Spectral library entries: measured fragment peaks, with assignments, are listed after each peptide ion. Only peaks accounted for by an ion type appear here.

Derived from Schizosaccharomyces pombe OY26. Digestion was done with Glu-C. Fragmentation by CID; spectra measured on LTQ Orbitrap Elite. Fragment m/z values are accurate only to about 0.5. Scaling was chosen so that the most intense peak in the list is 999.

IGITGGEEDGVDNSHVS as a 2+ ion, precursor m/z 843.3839
342.17 [87] y3
367.19 [90] b4-H2O
385.35 [121] b4
525.29 [114] y5-H2O
543.32 [181] y5
610.36 [250] b7-H2O
611.40 [104] b7-H2O M+1
628.38 [114] b7
658.27 [676] y6
659.28 [154] y6 M+1
701.83 [423] y14++
741.53 [747] b15++
757.39 [354] y7 or b8
790.89 [326] b16++
814.43 [797] y8
815.37 [180] y8 M+1
872.43 [282] b9
873.46 [124] b9 M+1
911.50 [130] b10-H2O or y9-H2O
929.42 [586] y9
930.62 [293] y9 M+1
1010.61 [135] b11-H2O
1028.52 [183] b11
1029.40 [123] b11 M+1
1040.45 [222] y10-H2O
1058.49 [479] y10
1059.45 [172] y10 M+1
1143.59 [265] b12
1144.73 [79] b12 M+1
1187.65 [137] y11
1188.55 [115] y11 M+1
1244.58 [462] y12
1283.54 [90] y13-H2O
1301.60 [999] y13
1302.62 [441] y13 M+1
1326.66 [91] b14-H2O
1327.60 [117] b14-NH3
1344.59 [103] b14
1402.61 [463] y14
1403.69 [266] y14 M+1
Certainty: 99%

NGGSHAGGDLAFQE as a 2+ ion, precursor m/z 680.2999
258.04 [207] y2-H2O
276.02 [326] y2
406.05 [149] y3-NH3
407.16 [18] y3-NH3 M+1
423.15 [157] y3
424.21 [25] y3 M+1
494.30 [35] y4
524.23 [65] b6
533.74 [84] b12-H2O++
542.69 [122] b12++
563.26 [26] b7-H2O
606.78 [261] b13++
607.40 [64] y5
608.30 [20] y5 M+1
753.26 [132] b9
754.25 [43] b9 M+1
779.25 [21] y7
849.26 [23] b10-NH3
866.27 [333] b10
867.24 [89] b10 M+1
919.29 [63] b11-H2O
920.23 [115] b11-NH3
921.35 [30] b11-NH3 M+1
937.33 [999] b11
938.33 [399] b11 M+1
1066.33 [23] b12-H2O
1067.40 [36] b12-NH3
1084.41 [617] b12
1085.61 [245] b12 M+1
1212.55 [31] b13
Certainty: 99%